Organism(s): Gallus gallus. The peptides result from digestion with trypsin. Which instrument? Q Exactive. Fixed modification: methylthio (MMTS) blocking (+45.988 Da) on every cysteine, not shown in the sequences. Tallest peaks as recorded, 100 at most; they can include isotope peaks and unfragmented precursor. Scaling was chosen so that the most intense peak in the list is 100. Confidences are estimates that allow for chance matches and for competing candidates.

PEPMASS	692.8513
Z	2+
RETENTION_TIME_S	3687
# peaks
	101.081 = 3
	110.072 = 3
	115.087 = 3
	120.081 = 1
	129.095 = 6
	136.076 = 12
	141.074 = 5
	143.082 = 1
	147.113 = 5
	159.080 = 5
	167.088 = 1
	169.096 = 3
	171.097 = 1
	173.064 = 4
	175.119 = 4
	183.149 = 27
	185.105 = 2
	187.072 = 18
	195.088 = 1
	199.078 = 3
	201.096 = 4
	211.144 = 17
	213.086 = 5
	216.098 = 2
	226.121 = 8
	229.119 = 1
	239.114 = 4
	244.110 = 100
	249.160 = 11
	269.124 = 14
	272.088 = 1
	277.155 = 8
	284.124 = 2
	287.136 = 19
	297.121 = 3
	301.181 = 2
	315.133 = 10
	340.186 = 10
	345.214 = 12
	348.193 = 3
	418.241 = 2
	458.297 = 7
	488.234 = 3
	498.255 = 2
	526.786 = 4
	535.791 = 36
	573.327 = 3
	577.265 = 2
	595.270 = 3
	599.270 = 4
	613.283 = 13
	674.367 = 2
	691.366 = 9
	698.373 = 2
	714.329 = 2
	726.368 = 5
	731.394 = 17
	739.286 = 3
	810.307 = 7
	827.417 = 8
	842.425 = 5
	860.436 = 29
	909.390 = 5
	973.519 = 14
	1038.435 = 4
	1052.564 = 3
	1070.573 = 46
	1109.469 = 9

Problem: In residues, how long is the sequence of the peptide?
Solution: Peptide length = 14 residues.

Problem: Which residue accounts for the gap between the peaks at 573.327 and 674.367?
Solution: A residue mass of 101.048, that of threonine (T), matches the observed gap of 101.040.

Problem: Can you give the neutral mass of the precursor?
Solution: Computed: 1383.688 Da. Method: (m/z − 1.00728) × 2.

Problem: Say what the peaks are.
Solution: y(1) 147.113, b(2) 187.072, a(3) 216.098, a(4) 287.136, b(4)-H2O 297.121, b(4) 315.133, int(PLE) 340.186, y(3) 345.214, y(4) 458.297, int(PLEGT) 498.255, y(10)-H2O++ 526.786, y(10)++ 535.791, y(5) 573.327, int(PLEGTD) 613.283, y(6) 674.367, y(7) 731.394, y(8)-H2O 842.425, y(8) 860.436, b(10)-H2O 909.390, y(9) 973.519, y(10)-H2O 1052.564, y(10) 1070.573

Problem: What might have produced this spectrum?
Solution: ADGAPLEGTDITPK
Conf.: 99%

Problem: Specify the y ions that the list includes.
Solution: y1, y3, y4, y5, y6, y7, y8, y9 and y10.

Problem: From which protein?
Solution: peptidylprolyl isomerase (FKBP4, A0A3Q2U9P1), residues 8 to 21 (other genes whose proteins hold it: 1).

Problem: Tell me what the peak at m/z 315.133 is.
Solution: The signal at m/z 315.133 is annotated b(4): the first 4 residues (ADGA), charge 1+.